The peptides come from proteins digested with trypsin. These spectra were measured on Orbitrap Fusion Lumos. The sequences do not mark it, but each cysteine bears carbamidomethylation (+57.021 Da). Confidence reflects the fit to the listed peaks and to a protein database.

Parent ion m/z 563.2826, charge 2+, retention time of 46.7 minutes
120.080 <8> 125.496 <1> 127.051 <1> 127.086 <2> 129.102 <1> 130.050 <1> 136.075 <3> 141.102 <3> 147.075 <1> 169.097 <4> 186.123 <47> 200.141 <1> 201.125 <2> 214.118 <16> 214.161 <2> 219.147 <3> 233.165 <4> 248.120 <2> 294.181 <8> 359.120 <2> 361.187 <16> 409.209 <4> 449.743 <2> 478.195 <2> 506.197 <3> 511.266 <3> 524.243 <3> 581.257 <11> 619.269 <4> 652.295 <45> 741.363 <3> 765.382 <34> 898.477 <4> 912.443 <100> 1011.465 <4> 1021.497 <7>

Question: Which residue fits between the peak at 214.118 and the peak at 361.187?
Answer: The residue matching the gap of 147.069 is phenylalanine (F), residue mass 147.068.

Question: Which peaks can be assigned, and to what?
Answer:
ion	m/z
y2	294.18
y3	409.21
y5	581.26
y6	652.30
y7	765.38
y8	912.44
b2	214.12
b3	361.19
y1-H2O	129.10
a2	186.12
internal AGDD	359.12
imm. F	120.08

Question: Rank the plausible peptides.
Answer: NVFIAGDDFK
Confidence: 99%
Next best: none found

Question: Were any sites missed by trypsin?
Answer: No missed cleavages.

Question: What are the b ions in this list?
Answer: b2 and b3.